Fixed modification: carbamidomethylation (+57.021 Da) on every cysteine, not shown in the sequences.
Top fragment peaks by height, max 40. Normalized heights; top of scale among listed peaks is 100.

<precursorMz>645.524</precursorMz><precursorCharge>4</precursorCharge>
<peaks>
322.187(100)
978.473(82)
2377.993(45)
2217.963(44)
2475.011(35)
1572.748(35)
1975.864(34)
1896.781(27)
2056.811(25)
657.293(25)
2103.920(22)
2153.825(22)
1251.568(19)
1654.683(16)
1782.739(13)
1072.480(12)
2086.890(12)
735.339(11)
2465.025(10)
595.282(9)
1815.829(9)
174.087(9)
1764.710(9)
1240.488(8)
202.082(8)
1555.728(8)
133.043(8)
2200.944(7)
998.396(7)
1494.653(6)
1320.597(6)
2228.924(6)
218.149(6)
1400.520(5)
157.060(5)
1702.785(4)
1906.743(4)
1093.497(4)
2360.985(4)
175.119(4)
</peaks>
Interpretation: NSCNQCNEPRPEDSRPSGGDFR, confident
Modifications: only the fixed ones | Molecular formula: C100H155N37O40S2 | Monoisotopic mass: 2578.0673 Da | Intensity explained: 64% | Backbone bonds with an ion: 12 of 21 | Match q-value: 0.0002
Peak identities: imm. C(cam) (133.043), a2+ (174.087), y1+ (175.119), b2+ (202.082), y2+ (322.187), int(PRPED) (595.282), y7+ (735.339), y9+ (978.473), y10+ (1093.497), y14-NH3+ (1555.728), y14+ (1572.748), y16+ (1815.829), y17+ (1975.864), y18-NH3+ (2086.890), y18+ (2103.920), y19-NH3+ (2200.944), y19+ (2217.963), y20-NH3+ (2360.985), y20+ (2377.993), y21+ (2465.025)

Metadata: The digesting enzyme was trypsin. The instrument in this experiment was Orbitrap Fusion Lumos.